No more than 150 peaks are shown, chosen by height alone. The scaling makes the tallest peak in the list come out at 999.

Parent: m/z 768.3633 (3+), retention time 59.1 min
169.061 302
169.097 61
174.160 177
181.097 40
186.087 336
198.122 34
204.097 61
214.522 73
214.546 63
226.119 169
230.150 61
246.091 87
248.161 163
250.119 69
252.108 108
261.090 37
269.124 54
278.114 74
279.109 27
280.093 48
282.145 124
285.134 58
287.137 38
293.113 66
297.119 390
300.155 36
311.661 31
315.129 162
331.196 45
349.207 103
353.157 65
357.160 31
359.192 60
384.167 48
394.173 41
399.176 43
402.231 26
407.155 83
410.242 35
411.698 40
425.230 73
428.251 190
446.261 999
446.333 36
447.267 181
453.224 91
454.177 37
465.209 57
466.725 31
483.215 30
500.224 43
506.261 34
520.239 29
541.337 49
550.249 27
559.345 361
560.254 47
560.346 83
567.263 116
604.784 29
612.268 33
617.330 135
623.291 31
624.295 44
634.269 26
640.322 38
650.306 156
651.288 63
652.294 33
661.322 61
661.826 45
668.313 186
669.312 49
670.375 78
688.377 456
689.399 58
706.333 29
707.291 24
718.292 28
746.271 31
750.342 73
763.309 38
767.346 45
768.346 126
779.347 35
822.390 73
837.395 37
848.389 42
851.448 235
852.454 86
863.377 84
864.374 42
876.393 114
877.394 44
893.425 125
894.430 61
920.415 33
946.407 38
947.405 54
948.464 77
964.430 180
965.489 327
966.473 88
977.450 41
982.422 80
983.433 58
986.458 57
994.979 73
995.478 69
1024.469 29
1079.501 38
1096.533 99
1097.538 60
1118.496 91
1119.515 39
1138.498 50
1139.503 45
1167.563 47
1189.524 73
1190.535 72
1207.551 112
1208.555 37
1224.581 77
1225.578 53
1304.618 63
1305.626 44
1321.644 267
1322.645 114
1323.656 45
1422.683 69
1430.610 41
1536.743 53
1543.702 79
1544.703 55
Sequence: EGQPAFHNTPGAMNYELPTTK
Certainty: high
Alternatives: nothing close
Modifications: none
Theoretical neutral mass: 2302.0688 Da
Precursor error: -0.3 ppm
Share of listed intensity explained: 74%
Cleavages seen: 16 of 20
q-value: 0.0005
Taxon: Mus musculus
Neutral mass: 2302.068 Da
Specificity: one end was not made by the enzyme
Stretches of unproven order: E1-Q3, P4-A5, T20-K21
Interpreted peaks: 169.061 b2-H2O; 169.097 int(PA); 186.087 int(GQ); 198.122 int(QP-CO); 226.119 int(QP); 230.150 y2-H2O; 246.091 int(MN); 248.161 y2; 250.119 int(NY-CO); 252.108 int(HN); 278.114 int(NY); 282.145 int(PTT-H2O); 285.134 int(FH); 287.137 a3; 293.113 int(YE); 297.119 b3-H2O; 300.155 int(PTT); 315.129 b3; 331.196 y3-H2O; 349.207 y3; 353.157 int(HNT); 357.160 int(PGAM); 394.173 b4-H2O; 399.176 int(FHN); 407.155 int(NYE); 428.251 y4-H2O; 446.261 y4; 447.267 y4 13C; 453.224 int(PAFH); 465.209 b5-H2O; 483.215 b5; 500.224 int(FHNT); 520.239 int(NYEL); 541.337 y5-H2O; 559.345 y5; 560.254 b11-NH3++; 560.346 y5 13C; 567.263 int(PAFHN); 612.268 b6-H2O; 661.322 y12++; 661.826 y12++ 13C; 668.313 int(PAFHNT); 669.312 int(PAFHNT) 13C; 670.375 y6-H2O; 688.377 y6; 718.292 b14-NH3++; 837.395 y15++; 851.448 y7; 852.454 y7 13C; 863.377 b8-H2O; 864.374 b8-H2O 13C; 920.415 b17-H2O++; 948.464 y8-NH3; 964.430 b9-H2O; 965.489 y8; 982.422 b9; 983.433 b9 13C; 986.458 y18-NH3++; 994.979 y18++; 995.478 y18++ 13C; 1079.501 b10; 1096.533 y9; 1097.538 y9 13C; 1118.496 b11-H2O; 1167.563 y10; 1189.524 b12-H2O; 1190.535 b12-H2O 13C; 1207.551 b12; 1208.555 b12 13C; 1224.581 y11; 1225.578 y11 13C; 1304.618 y12-NH3; 1305.626 y12-NH3 13C; 1321.644 y12; 1322.645 y12 13C; 1323.656 y12 13C2; 1422.683 y13; 1536.743 y14

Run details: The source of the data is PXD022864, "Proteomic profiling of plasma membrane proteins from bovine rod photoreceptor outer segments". Species listed for the study: Bos taurus and Mus musculus. Proteins were digested with trypsin. For these measurements the instrument was Q Exactive HF and fragmentation was done by HCD.